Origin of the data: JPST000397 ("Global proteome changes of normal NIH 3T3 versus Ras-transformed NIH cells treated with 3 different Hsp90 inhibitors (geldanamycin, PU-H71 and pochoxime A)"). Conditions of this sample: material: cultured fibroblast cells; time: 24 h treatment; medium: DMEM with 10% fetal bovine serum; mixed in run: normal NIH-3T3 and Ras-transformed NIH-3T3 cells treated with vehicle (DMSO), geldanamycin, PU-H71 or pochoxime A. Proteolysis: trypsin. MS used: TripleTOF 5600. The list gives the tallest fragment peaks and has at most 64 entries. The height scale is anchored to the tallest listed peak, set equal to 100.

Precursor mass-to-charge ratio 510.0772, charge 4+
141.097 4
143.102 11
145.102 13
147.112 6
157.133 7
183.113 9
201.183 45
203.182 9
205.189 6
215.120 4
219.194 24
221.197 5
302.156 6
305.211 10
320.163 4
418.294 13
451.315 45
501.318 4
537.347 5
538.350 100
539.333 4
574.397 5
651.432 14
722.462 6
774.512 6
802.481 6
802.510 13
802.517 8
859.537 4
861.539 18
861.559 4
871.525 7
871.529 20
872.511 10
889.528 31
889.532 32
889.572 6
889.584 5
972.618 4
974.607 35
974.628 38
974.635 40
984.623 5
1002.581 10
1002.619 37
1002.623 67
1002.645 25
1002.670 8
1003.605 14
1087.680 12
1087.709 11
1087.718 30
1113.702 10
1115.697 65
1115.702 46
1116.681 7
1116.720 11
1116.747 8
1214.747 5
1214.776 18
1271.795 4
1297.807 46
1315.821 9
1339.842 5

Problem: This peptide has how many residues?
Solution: Its length is 13 residues.

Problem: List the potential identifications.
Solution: (itraq8)-IRVESLLVTAISK(itraq8) (confidence 0.99)

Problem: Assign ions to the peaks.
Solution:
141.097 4 unassigned
143.102 11 unassigned
145.102 13 unassigned
147.112 6 unassigned
157.133 7 unassigned
183.113 9 unassigned
201.183 45 unassigned
203.182 9 unassigned
205.189 6 unassigned
215.120 4 unassigned
219.194 24 unassigned
221.197 5 unassigned
302.156 6 unassigned
305.211 10 cleaved tag
320.163 4 unassigned
418.294 13 b1
451.315 45 y1
501.318 4 unassigned
537.347 5 unassigned
538.350 100 y2
539.333 4 unassigned
574.397 5 b2
651.432 14 y3
722.462 6 y4
774.512 6 a4
802.481 6 unassigned
802.510 13 b4
802.517 8 unassigned
859.537 4 unassigned
861.539 18 a5
861.559 4 unassigned
871.525 7 unassigned
871.529 20 b5-18
872.511 10 b5-17
889.528 31 unassigned
889.532 32 b5
889.572 6 unassigned
889.584 5 unassigned
972.618 4 unassigned
974.607 35 unassigned
974.628 38 a6
974.635 40 unassigned
984.623 5 b6-18
1002.581 10 unassigned
1002.619 37 unassigned
1002.623 67 b6
1002.645 25 unassigned
1002.670 8 unassigned
1003.605 14 unassigned
1087.680 12 unassigned
1087.709 11 a7
1087.718 30 unassigned
1113.702 10 unassigned
1115.697 65 unassigned
1115.702 46 b7
1116.681 7 unassigned
1116.720 11 unassigned
1116.747 8 unassigned
1214.747 5 unassigned
1214.776 18 b8
1271.795 4 unassigned
1297.807 46 b9-18
1315.821 9 b9
1339.842 5 unassigned

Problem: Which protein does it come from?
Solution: ATP-dependent RNA helicase DHX15 (Dhx15, O35286), residues 451 to 463.

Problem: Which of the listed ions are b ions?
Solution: b1, b2, b4, b5, b6, b7, b8 and b9.

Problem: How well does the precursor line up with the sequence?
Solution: The mass error is -1.1 ppm, as the calculated m/z is 510.0777.

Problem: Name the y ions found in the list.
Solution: y1, y2, y3 and y4.